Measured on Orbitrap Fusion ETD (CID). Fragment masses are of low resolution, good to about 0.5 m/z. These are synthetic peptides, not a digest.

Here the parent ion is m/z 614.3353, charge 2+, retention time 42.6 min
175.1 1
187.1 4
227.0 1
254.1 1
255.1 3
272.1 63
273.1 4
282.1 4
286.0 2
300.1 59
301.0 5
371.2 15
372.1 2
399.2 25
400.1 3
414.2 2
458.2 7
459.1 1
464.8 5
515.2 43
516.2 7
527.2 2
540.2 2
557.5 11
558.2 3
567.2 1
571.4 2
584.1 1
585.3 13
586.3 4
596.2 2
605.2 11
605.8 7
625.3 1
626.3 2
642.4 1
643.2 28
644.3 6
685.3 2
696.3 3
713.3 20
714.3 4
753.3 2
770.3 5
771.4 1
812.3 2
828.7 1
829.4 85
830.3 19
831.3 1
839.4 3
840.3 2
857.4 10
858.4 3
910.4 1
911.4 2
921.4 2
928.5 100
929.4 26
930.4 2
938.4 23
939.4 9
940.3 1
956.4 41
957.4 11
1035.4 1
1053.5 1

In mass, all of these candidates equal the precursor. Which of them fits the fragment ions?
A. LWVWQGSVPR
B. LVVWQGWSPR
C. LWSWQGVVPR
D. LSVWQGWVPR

A fits best. Totals of matched b and y ions: 18 for A, 7 for B, 11 for C and 11 for D.

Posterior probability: 99%
Annotated peaks: 175.1: y(1); 255.1: y(2)-NH3; 272.1: y(2) or a(2); 282.1: b(2)-H2O; 300.1: b(2); 371.2: y(3) or a(3); 399.2: b(3); 400.1: b(3) 13C; 458.2: y(4); 459.1: y(4) 13C; 464.8: y(8)++; 515.2: y(5); 516.2: y(5) 13C; 585.3: b(4); 586.3: b(4) 13C; 605.2: parent-H2O++; 643.2: y(6); 644.3: y(6) 13C; 685.3: a(5); 696.3: b(5)-NH3; 713.3: b(5); 714.3: b(5) 13C; 770.3: b(6); 771.4: b(6) 13C; 829.4: y(7); 830.3: y(7) 13C; 839.4: b(7)-H2O; 857.4: b(7); 858.4: b(7) 13C; 928.5: y(8); 929.4: y(8) 13C; 938.4: b(8)-H2O; 956.4: b(8); 957.4: b(8) 13C; 1053.5: b(9)